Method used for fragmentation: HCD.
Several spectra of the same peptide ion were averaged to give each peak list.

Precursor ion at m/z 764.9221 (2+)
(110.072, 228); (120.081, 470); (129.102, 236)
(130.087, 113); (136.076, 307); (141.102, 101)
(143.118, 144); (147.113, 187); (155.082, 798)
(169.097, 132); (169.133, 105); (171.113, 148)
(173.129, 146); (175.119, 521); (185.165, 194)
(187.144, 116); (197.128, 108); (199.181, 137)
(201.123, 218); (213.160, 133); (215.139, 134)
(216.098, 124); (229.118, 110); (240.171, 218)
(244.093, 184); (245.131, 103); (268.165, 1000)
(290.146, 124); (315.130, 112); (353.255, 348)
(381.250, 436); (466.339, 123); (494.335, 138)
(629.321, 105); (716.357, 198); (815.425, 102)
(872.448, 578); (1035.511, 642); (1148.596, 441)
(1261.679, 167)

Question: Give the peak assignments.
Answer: y(1) = 175.119 | y(2) = 290.146 | y(5) = 629.321 | y(6) = 716.357 | y(7) = 815.425 | y(8) = 872.448 | y(9) = 1035.511 | y(10) = 1148.596 | y(11) = 1261.679 | b(2) = 155.082 | b(3) = 268.165 | b(4) = 381.250 | b(5) = 494.335 | a(3) = 240.171 | a(4) = 353.255 | a(5) = 466.339 | int GI-CO = 143.118 | int GI = 171.113 | immonium Y = 136.076

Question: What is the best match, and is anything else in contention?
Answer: PGIILYGVSPLEDR
ID confidence: very strong

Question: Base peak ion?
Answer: The signal at m/z 268.165 is annotated b(3): the first 3 residues (PGI), charge 1+.

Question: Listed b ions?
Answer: b2, b3, b4 and b5.